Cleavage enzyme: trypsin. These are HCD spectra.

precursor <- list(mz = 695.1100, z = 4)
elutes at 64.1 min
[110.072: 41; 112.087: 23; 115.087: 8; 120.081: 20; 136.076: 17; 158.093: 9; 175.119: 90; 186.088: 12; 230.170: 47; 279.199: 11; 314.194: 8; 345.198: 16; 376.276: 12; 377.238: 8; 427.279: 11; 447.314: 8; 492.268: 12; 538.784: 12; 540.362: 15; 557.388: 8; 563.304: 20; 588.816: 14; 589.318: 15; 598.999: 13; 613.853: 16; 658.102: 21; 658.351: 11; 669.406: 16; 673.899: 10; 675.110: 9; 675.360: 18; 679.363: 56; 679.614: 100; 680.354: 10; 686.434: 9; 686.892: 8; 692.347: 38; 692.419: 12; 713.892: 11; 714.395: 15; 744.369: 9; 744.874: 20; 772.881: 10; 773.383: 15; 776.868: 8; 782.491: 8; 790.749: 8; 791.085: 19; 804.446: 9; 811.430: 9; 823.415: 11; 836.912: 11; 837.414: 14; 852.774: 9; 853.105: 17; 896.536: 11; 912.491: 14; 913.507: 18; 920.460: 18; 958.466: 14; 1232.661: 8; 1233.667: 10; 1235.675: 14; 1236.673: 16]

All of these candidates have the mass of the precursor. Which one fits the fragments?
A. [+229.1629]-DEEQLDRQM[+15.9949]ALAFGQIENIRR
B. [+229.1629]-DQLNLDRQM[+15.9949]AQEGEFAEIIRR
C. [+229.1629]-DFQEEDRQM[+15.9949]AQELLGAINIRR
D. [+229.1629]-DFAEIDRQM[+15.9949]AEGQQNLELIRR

D, namely [+229.1629]-DFAEIDRQM[+15.9949]AEGQQNLELIRR. Matched b and y ions: 3 for A, 6 for B, 3 for C and 12 for D.

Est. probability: 99%
Peak annotations:
175.119: y1
557.388: y4
279.199: y4^2+
686.434: y5
613.853: y10^2+
713.892: y12^2+
345.198: b1
492.268: b2
563.304: b3
692.347: b4
920.460: b6
538.784: b7^2+
158.093: y1-17
314.194: y2-17
427.279: y3-17
540.362: y4-17
669.406: y5-17
782.491: y6-17
896.536: y7-17
112.087: imm R-17
120.081: imm F
230.170: whole tag
714.395: y12^2+ iso1